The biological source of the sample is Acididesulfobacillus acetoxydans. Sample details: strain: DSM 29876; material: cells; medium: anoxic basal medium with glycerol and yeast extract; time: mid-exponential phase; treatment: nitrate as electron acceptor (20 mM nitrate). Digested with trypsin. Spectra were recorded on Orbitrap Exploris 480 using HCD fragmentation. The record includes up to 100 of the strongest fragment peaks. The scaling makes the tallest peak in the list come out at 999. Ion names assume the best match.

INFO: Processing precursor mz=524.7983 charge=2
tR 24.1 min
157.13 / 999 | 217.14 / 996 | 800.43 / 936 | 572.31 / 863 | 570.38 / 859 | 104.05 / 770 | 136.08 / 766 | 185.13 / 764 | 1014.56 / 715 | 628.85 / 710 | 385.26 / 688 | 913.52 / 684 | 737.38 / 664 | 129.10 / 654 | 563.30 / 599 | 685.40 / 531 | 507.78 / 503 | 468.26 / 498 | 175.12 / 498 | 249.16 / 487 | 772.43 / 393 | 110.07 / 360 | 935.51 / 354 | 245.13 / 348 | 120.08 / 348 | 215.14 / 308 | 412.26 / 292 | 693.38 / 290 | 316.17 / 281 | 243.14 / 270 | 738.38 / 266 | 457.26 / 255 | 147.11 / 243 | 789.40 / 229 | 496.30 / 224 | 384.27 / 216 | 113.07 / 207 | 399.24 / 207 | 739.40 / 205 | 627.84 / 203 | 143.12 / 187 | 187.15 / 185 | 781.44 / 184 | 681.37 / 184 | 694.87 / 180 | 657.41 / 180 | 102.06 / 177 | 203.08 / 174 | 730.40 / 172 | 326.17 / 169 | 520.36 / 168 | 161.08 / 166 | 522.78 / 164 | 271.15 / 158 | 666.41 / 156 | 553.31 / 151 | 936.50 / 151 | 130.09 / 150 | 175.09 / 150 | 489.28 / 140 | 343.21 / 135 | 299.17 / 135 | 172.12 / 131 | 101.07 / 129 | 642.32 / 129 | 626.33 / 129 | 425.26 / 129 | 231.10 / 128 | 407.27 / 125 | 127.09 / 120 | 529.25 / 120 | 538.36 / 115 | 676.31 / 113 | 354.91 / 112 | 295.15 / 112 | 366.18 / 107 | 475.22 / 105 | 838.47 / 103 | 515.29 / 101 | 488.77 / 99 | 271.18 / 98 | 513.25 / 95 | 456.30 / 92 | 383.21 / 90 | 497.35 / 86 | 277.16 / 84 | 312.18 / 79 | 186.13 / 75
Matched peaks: 110.07 is Imm-H; 120.08 is Imm-F; 129.10 is y1-H2O; 130.09 is y1-NH3; 136.08 is Imm-Y; 147.11 is y1; 249.16 is a2; 277.16 is b2; 407.27 is y3; 468.26 is y7(2+); 520.36 is y4; 529.25 is b4; 642.32 is b5; 657.41 is y5; 772.43 is y6; 789.40 is b6; 935.51 is y7
Candidate peptides: {"LYDHLFLK": "99%"}
Mods: none
Chemical formula: C52H77N11O12
Calculated mass: 1047.5753 Da
Matched intensity: 20%
Cleavages seen: 7 of 7
Source protein: Glutamine--tRNA ligase (glnS, A0A8S0VX68)
Position in protein: 483-490
Organism: Acididesulfobacillus acetoxydans
Neutral mass: 1047.582 Da
Order not fixed by the main ion series: none
Looks chimeric with: RIEPGQLDQLLHR [z=3] - 175.12 is y1; 312.18 is y2; 399.24 is b3; 425.26 is y3; 553.31 is b5; 666.41 is y5; 681.37 is b6; 781.44 is y6